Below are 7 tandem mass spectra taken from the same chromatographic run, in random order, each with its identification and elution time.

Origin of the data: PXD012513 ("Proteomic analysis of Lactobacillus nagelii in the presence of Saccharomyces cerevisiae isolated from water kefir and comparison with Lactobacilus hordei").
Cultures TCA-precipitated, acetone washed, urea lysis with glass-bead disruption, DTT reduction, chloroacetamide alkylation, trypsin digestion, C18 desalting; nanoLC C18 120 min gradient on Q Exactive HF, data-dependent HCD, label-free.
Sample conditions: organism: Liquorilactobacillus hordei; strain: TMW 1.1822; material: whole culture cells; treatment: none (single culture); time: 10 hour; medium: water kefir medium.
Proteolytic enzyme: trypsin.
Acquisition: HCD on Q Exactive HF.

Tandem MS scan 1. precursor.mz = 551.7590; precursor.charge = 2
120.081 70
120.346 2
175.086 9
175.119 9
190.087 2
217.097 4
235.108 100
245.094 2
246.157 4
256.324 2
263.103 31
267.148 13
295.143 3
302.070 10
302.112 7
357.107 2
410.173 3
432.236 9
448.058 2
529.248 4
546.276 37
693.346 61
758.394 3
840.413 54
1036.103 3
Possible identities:
1. DFFFNWAR [0.99]
Fragment ions: 120.08 [imm. F], 175.12 [y1], 235.11 [a2], 245.09 [b2-18], 246.16 [y2], 263.10 [b2], 267.15 [int. FF-28], 295.14 [int. FF], 410.17 [b3], 432.24 [y3], 529.25 [y4-17], 546.28 [y4], 693.35 [y5], 840.41 [y6]
Eluted at 108.5 min

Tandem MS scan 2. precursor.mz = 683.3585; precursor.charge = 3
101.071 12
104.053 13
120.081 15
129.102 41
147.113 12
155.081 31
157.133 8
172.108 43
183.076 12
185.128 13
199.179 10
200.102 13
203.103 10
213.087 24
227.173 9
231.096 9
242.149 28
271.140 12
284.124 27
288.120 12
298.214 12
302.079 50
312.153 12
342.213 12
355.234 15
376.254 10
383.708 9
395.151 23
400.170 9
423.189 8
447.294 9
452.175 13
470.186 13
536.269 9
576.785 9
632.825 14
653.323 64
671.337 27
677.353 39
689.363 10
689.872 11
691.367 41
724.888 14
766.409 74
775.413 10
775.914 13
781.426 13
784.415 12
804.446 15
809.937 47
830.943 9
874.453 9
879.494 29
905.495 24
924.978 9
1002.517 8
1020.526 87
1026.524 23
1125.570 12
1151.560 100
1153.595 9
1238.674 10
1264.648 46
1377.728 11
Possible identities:
1. QATEGLALLMDTLDEATKK [0.99]
Fragment ions: 101.07 [a1], 104.05 [imm. M], 129.10 [y1-18], 147.11 [y1], 157.13 [int. LA-28], 172.11 [a2], 183.08 [b2-17], 185.13 [int. LA], 199.18 [int. LL-28], 200.10 [b2], 203.10 [int. TE-28], 213.09 [int. TE-18], 227.17 [int. LL], 231.10 [int. TE], 242.15 [int. GLA], 284.12 [b3-17], 288.12 [int. TEG], 298.21 [int. LAL], 355.23 [int. GLAL], 376.25 [y3], 447.29 [y4], 470.19 [b5-17], 632.83 [y11^2], 653.32 [b7-18], 671.34 [b7], 677.35 [prec-18^3], 689.36 [y12^2], 691.37 [y6], 724.89 [y13^2], 766.41 [b8-18], 781.43 [y14^2], 784.42 [b8], 804.45 [y7], 809.94 [y15^2], 874.45 [y16^2], 879.49 [b9-18], 905.50 [y8], 924.98 [y17^2], 1002.52 [y9-18], 1020.53 [y9], 1125.57 [b11-18], 1151.56 [y10], 1264.65 [y11], 1377.73 [y12]
Eluted at 119.9 min

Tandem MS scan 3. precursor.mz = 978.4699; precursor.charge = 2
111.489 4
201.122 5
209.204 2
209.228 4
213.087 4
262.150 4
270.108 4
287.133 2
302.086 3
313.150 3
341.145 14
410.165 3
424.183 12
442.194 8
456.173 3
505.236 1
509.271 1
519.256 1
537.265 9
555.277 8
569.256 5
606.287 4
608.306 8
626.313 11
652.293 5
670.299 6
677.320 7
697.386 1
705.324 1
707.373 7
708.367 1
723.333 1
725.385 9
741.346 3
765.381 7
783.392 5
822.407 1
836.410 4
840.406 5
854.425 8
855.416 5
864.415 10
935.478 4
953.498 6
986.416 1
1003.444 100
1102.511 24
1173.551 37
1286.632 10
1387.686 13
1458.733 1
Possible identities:
1. DIPDGATIAVPNDATNESR [0.99]
Fragment ions: 201.12 [a2], 213.09 [int. PD], 262.15 [y2], 270.11 [int. PDG], 287.13 [int. ATN], 341.15 [int. PDGA], 442.19 [int. PDGAT], 505.24 [y4], 555.28 [int. PDGATI], 569.26 [b6], 606.29 [y5], 652.29 [b7-18], 670.30 [b7], 677.32 [y6], 765.38 [b8-18], 783.39 [b8], 836.41 [b9-18], 854.43 [b9], 855.42 [y17-18^2], 864.42 [y17^2], 935.48 [b10-18], 953.50 [b10], 986.42 [y9-17], 1003.44 [y9], 1102.51 [y10], 1173.55 [y11], 1286.63 [y12], 1387.69 [y13], 1458.73 [y14]
Eluted at 68.0 min

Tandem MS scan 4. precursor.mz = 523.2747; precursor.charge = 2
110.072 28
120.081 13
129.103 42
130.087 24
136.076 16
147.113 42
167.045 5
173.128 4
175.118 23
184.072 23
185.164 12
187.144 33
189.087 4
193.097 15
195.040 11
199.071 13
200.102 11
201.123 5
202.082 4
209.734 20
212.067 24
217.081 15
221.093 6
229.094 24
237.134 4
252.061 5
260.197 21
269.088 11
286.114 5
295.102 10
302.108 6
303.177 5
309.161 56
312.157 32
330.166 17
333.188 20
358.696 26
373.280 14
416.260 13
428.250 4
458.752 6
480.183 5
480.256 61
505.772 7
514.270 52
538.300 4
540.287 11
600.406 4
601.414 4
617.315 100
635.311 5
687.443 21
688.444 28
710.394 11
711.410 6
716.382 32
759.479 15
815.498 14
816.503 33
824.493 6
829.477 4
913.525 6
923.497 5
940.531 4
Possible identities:
1. ESLVHFASR [0.99]
Fragment ions: 110.07 [imm. H], 120.08 [imm. F], 173.13 [int. SL-28], 175.12 [y1], 189.09 [a2], 199.07 [b2-18], 201.12 [int. SL], 217.08 [b2], 237.13 [int. VH], 309.16 [y5^2], 312.16 [b3-18], 330.17 [b3], 333.19 [y3], 358.70 [y6^2], 458.75 [y8^2], 480.26 [y4], 514.27 [prec-18^2], 617.32 [y5], 716.38 [y6]
Likely co-fragmented peptide: NNGASNILIK, charge 2, m/z 522.29; its peaks: 147.11 [y1], 229.09 [b2], 260.20 [y2], 286.11 [b3], 373.28 [y3], 600.41 [y5], 687.44 [y6], 815.50 [y8]
Eluted at 51.5 min

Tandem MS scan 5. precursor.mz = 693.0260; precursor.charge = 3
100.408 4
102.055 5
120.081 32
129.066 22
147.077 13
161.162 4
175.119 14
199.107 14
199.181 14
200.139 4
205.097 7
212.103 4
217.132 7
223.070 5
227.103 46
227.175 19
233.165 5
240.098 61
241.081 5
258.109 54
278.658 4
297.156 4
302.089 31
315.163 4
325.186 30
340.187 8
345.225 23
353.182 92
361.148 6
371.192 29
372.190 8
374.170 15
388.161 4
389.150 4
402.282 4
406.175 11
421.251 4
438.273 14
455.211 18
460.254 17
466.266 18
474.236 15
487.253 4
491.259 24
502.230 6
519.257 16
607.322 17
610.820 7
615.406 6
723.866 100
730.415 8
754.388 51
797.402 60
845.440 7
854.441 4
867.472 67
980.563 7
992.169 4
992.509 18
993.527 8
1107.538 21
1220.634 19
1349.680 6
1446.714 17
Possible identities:
1. EQLIFPEIDFDDVNKVR [0.99]
Fragment ions: 102.06 [a1], 120.08 [imm. F], 175.12 [y1], 199.11 [int. PE-28], 199.18 [int. LI-28], 227.10 [int. PE], 227.18 [int. LI], 240.10 [b2-18], 241.08 [b2-17], 258.11 [b2], 340.19 [int. PEI], 353.18 [b3-18], 371.19 [b3], 374.17 [int. FPE], 402.28 [y3], 455.21 [int. PEID], 466.27 [b4-18], 487.25 [int. IFPE], 607.32 [y15^3], 610.82 [y10^2], 723.87 [y12^2], 730.42 [y6], 797.40 [y13^2], 845.44 [y7], 992.51 [y8], 1107.54 [y9], 1220.63 [y10], 1349.68 [y11], 1446.71 [y12]
Eluted at 106.3 min

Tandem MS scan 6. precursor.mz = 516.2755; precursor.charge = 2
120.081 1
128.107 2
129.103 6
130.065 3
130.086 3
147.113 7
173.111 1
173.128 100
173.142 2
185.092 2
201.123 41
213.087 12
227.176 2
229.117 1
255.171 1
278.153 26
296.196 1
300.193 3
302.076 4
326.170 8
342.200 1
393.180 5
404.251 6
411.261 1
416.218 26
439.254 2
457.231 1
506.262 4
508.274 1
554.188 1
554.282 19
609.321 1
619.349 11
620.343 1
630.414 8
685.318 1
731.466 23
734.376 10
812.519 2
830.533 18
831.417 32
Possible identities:
1. SIPDLLDMK [0.99]
Fragment ions: 129.10 [y1-18], 130.09 [y1-17], 147.11 [y1], 173.13 [a2], 185.09 [int. PD-28], 201.12 [b2], 213.09 [int. PD], 227.18 [int. LL], 229.12 [int. DL], 278.15 [y2], 326.17 [int. IPD], 342.20 [int. DLL], 393.18 [y3], 416.22 [y7^2], 439.25 [int. IPDL], 457.23 [int. DLLD], 506.26 [y4], 508.27 [b5-18], 554.28 [int. PDLLD], 619.35 [y5], 685.32 [int. PDLLDM], 734.38 [y6]
Likely co-fragmented peptide: SLVTILGTVK, charge 2, m/z 515.83; its peaks: 300.19 [b3], 404.25 [y4], 630.41 [y6], 731.47 [y7], 830.53 [y8]
Eluted at 93.3 min

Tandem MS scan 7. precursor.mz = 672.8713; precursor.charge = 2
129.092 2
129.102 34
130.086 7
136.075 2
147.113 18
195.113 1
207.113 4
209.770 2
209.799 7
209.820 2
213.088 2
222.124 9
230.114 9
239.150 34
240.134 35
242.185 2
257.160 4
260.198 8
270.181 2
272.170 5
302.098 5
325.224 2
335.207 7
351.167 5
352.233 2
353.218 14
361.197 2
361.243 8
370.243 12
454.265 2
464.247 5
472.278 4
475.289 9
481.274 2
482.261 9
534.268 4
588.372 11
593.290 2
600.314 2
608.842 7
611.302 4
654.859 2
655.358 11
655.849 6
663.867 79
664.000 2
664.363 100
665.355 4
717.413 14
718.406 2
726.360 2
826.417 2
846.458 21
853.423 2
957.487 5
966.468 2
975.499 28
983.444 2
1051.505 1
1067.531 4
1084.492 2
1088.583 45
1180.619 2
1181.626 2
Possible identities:
1. QKLEEELNTLK [0.99]
Fragment ions: 129.10 [y1-18], 130.09 [y1-17], 147.11 [y1], 239.15 [b2-18], 240.13 [b2-17], 242.19 [y2-18], 257.16 [b2], 260.20 [y2], 352.23 [b3-18], 353.22 [b3-17], 361.24 [y3], 370.24 [b3], 475.29 [y4], 481.27 [b4-18], 482.26 [b4-17], 534.27 [b9-18^2], 588.37 [y5], 608.84 [y10^2], 611.30 [b5-17], 663.87 [prec-18^2], 664.36 [prec-17^2], 717.41 [y6], 846.46 [y7], 853.42 [b7-17], 957.49 [y8-18], 975.50 [y8], 1067.53 [b9-18], 1088.58 [y9], 1180.62 [b10-18], 1181.63 [b10-18 isotope]
Eluted at 59.3 min